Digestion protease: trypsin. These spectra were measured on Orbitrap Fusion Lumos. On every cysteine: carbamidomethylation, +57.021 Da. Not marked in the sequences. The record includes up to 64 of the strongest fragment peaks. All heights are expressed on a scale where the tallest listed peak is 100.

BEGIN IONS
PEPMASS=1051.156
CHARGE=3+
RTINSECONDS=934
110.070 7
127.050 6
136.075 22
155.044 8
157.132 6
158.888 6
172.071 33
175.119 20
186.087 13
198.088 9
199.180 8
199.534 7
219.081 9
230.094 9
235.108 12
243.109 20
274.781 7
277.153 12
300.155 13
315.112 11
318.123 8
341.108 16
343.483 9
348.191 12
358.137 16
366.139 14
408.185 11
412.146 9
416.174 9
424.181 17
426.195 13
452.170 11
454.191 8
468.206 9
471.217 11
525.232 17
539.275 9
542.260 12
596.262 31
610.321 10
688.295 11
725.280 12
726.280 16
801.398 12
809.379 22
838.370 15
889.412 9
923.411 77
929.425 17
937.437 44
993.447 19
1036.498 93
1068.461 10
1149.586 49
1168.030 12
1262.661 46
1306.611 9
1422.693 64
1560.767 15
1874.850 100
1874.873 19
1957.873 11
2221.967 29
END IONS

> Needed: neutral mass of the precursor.
3150.446 Da, i.e. (m/z − 1.00728) × 3.

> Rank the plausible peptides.
GNADLAYILSMEPCGHCLIINNVNFCR
Confidence: very strong, 99%

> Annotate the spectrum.
110.070: imm H
136.075: imm Y
155.044: b2-17
172.071: b2
175.119: y1
186.087: internal NA
219.081: internal SM
235.108: internal AY
243.109: b3
277.153: internal YI
300.155: internal ADL
315.112: internal PCG
318.123: y2-17
341.108: b4-17
348.191: internal LAY
358.137: b4
452.170: internal PCGH
454.191: b5-17
471.217: b5
525.232: b6-17
542.260: b6
596.262: y4
688.295: b7-17
725.280: internal PCGHCL
809.379: y6
923.411: y7
937.437: y15^2+
993.447: b18-17^2+
1036.498: y8
1149.586: y9
1262.661: y10
1422.693: y11